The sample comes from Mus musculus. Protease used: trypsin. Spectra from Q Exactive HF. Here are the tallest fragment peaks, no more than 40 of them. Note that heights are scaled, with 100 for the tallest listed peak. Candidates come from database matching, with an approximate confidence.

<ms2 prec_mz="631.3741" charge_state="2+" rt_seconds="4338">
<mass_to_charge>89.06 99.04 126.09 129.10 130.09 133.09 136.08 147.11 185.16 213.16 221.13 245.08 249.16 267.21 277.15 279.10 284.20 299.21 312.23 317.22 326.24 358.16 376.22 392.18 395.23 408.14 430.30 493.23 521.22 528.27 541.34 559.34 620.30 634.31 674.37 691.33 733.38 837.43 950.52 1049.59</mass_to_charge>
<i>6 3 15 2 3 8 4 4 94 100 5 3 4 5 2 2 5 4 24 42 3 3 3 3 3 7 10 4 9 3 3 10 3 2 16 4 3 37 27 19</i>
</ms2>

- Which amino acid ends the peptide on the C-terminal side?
  K, that is, lysine.

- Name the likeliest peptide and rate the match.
  VLVLYDEIK(ac)K, 99%

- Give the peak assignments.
  126.09 is imm K(ac)-NH3 | 129.10 is y1-H2O | 130.09 is y1-NH3 | 136.08 is imm Y | 147.11 is y1 | 185.16 is a2 | 213.16 is b2 | 245.08 is DE internal | 249.16 is LY-CO internal | 277.15 is LY internal | 279.10 is YD internal | 284.20 is IK(ac) internal | 299.21 is y2-H2O | 312.23 is b3 | 317.22 is y2 | 326.24 is LVL internal | 358.16 is DEI internal | 376.22 is VLY internal | 392.18 is LYD internal | 408.14 is YDE internal | 430.30 is y3 | 521.22 is LYDE internal | 528.27 is DEIK(ac) internal | 541.34 is y4-H2O | 559.34 is y4 | 674.37 is y5 | 837.43 is y6 | 950.52 is y7 | 1049.59 is y8

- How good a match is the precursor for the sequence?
  Error in ppm: +0.6 (calculated m/z 631.3737).

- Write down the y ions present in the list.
  y1, y2, y3, y4, y5, y6, y7 and y8.

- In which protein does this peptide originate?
  ADP/ATP translocase 1 (Slc25a4, P48962), residues 287 to 296 (shared; other genes: 1).